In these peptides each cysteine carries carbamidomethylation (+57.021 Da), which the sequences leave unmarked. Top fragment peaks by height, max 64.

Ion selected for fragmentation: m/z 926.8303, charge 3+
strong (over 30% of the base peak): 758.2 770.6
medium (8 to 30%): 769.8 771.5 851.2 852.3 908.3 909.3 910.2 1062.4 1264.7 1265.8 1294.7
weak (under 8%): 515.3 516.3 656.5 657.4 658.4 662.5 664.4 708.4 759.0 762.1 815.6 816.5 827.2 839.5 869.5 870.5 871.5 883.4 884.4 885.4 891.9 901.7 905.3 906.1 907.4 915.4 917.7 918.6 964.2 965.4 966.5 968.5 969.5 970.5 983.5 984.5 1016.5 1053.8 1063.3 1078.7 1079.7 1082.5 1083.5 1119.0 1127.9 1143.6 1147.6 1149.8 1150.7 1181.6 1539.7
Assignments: b(6) (656.5), y(7) (664.4), y(15)^2 (758.2), b(15)-18^2 (770.6), y(16)^2 (815.6), y(17)^2 (851.2), y(19)^2 (964.2), y(21)^2 (1062.4), b(10) (1078.7), b(10)+i (1079.7), b(11) (1149.8), b(12) (1264.7), b(12)+i (1265.8)
Top hit: IQETALPVLLADPPVNMIAQSQSGTGK
Match confidence: 0.90
Modifications: none
Precursor error: +2.1 ppm
Intensity explained: 42%
Precursor neutral mass: 2777.469 Da
Order taken from the database: I1-L6, P7-V8, P13-Q20, S21-K27

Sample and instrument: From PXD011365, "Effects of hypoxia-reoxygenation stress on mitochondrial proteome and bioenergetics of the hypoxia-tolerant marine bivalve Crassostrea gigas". The sample derives from Magallana gigas. Experimental condition: material: gill mitochondria; extract: phosphoprotein-enriched mitochondrial proteins. The peptides come from proteins digested with trypsin. Fragment masses are of low resolution, good to about 0.5 m/z.